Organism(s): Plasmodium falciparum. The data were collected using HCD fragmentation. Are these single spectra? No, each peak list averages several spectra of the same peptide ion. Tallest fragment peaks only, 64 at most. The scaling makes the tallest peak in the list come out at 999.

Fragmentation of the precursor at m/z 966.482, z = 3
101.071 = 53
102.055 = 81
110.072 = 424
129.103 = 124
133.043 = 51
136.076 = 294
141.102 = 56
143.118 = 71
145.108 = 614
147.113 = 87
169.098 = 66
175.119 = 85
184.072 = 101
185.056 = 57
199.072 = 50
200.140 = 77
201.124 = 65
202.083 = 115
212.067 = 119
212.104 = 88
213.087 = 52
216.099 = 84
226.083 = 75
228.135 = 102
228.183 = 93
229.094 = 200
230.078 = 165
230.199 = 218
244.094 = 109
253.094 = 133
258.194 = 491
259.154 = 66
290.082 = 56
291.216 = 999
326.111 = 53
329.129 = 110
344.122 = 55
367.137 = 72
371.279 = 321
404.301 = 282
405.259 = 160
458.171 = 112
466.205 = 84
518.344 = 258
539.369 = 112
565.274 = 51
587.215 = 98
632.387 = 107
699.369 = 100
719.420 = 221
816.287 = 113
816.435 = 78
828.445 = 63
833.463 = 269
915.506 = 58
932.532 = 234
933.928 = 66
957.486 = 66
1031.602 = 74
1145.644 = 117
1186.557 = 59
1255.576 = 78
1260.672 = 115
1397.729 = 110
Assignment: [iTRAQ4plex]-ILPAC[Carbamidomethyl]EENDNSIHDNVVNSNNIK[iTRAQ4plex] (prob. 99%)
Formula: C115[13C]6H197N35[15N]2O43S
Cleavages seen: 17 of 22
Order not shown by the fragments: P3-A4, C5-E6, N8-D9, N10-I12
Peak assignments:
  102.055 E immonium
  110.072 H immonium
  133.043 C(cam) immonium
  141.102 int(PA-CO)
  145.108 tag ion
  169.098 int(PA)
  184.072 int(NS-H2O)
  200.140 int(NI-CO)
  201.124 int(SI)
  202.083 int(NS)
  216.099 int(EN-CO)
  226.083 int(EN-H2O)
  228.135 int(NI)
  229.094 int(NN)
  230.078 int(ND)
  230.199 a1
  244.094 int(EN)
  253.094 int(HD)
  258.194 b1
  290.082 int(C[Carbamidomethyl]E)
  291.216 y1
  329.129 int(PAC[Carbamidomethyl])
  344.122 int(NDN)
  367.137 int(HDN)
  371.279 b2
  404.301 y2
  458.171 int(PAC[Carbamidomethyl]E)
  466.205 int(HDNV)
  518.344 y3
  539.369 b4
  587.215 int(PAC[Carbamidomethyl]EE)
  632.387 y4
  699.369 y11++
  719.420 y5
  816.435 y6-NH3
  828.445 b6
  833.463 y6
  915.506 y7-NH3
  932.532 y7
  933.928 b15++
  957.486 b7
  1031.602 y8
  1145.644 y9
  1186.557 b9
  1255.576 y21-NH3++
  1260.672 y10
  1397.729 y11